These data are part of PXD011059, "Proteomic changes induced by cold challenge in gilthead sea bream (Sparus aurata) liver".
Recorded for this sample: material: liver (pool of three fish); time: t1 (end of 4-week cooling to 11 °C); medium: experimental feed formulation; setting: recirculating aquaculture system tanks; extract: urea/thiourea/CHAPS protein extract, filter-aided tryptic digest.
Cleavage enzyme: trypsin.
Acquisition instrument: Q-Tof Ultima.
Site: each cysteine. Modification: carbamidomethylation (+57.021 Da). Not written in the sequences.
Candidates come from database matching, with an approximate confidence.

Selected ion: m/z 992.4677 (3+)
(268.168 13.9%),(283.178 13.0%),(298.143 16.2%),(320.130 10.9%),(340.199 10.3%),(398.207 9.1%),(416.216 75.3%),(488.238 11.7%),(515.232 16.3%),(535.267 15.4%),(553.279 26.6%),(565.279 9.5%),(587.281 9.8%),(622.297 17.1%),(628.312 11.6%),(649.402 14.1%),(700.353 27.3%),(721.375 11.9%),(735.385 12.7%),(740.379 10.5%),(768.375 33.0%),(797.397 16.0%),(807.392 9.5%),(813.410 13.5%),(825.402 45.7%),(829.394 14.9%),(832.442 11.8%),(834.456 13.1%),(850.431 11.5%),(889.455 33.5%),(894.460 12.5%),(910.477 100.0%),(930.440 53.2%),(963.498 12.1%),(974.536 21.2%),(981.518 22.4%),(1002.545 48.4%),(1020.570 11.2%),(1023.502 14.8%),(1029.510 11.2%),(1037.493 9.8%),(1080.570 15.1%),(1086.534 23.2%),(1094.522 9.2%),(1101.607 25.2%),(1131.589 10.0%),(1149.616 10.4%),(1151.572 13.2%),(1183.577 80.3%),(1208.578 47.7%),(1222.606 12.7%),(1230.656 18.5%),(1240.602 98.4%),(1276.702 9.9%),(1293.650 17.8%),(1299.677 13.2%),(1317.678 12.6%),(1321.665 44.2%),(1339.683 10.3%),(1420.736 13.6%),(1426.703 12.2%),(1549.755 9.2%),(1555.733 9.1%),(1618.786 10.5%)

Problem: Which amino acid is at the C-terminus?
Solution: Residue: lysine (K).

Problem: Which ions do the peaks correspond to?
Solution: y12 (1240.602), y11 (1183.577), y4 (416.216), y8 (930.440), b13 (1208.578), b14 (1321.665), y6 (700.353), y5 (553.279), y10 (1086.534), internal-TEFH (515.232), y5-H2O (535.267), y7 (829.394), b10 (1023.502), internal-PAV (268.168), b15 (1420.736), b12 (1151.572), y12-H2O (1222.606), b9 (894.460), y14 (1426.703), y9 (1029.510), b3 (320.130), b17-H2O (1618.786), y13 (1339.683), b6 (587.281), b16 (1549.755), y4-H2O (398.207), y15 (1555.733)

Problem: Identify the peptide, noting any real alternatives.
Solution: DGFPAVLGHEGAGIVESVGPGVTEFHPGDK
Match confidence: 0.99
Next best: -

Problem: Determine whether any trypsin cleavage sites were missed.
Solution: None present.